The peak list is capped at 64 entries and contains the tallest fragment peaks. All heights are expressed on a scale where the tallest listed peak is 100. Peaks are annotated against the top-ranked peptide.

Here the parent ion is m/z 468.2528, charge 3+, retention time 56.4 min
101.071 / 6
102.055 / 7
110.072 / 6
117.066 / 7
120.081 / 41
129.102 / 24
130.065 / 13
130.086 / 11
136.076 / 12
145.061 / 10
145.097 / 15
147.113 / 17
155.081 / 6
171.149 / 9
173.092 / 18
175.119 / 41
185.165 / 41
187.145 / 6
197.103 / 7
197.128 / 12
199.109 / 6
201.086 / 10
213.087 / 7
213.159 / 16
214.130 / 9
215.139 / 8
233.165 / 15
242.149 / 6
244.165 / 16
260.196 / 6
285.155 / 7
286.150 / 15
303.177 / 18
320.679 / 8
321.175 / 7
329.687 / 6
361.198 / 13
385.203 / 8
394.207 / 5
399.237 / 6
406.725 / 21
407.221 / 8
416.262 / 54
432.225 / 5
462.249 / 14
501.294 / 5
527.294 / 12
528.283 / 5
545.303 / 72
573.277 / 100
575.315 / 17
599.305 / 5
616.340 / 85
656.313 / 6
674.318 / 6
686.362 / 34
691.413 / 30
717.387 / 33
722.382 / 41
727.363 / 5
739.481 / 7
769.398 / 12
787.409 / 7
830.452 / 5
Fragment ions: y_1 +R at 175.119, y_2 +Q at 303.177, y_3 +L at 416.262, y_4 +E at 545.303, y_5 +A at 616.340, y_6 +T at 717.387, b_2 +GR at 214.130, b_3 +F at 361.198, b_5 +PD at 573.277, b_6 +L at 686.362, b_7 +T at 787.409, b_7++ at 394.207, y_2-NH3 at 286.150, y_3-NH3 at 399.237, y_4-H2O at 527.294, b_2-NH3 at 197.103, b_7-H2O at 769.398, b_7-H2O++ at 385.203, prec-H2O+++ at 462.249, TA-CO internal at 145.097, TA-H2O internal at 155.081, TA internal at 173.092, LT-CO internal at 187.145, LT-H2O internal at 197.128, AE internal at 201.086, PD internal at 213.087, LT internal at 215.139, LQ internal at 242.149, imm Q at 101.071, imm E at 102.055, imm F at 120.081
Call: GRFPDLTAELQR [0.99]
Mods: none | Bond coverage: 9 of 11 | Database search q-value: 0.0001 | Measured neutral mass: 1401.737 Da

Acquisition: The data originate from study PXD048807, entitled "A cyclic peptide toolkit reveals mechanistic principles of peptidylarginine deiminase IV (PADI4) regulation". The origin of the sample is Mus musculus. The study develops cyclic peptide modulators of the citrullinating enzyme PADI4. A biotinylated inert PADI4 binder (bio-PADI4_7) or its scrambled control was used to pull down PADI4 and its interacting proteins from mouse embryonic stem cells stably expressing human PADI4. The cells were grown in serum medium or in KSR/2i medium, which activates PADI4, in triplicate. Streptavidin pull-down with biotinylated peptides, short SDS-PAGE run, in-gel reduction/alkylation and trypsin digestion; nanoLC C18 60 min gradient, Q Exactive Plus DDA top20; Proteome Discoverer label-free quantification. Peptides were generated by digestion with trypsin. Acquired with HCD fragmentation.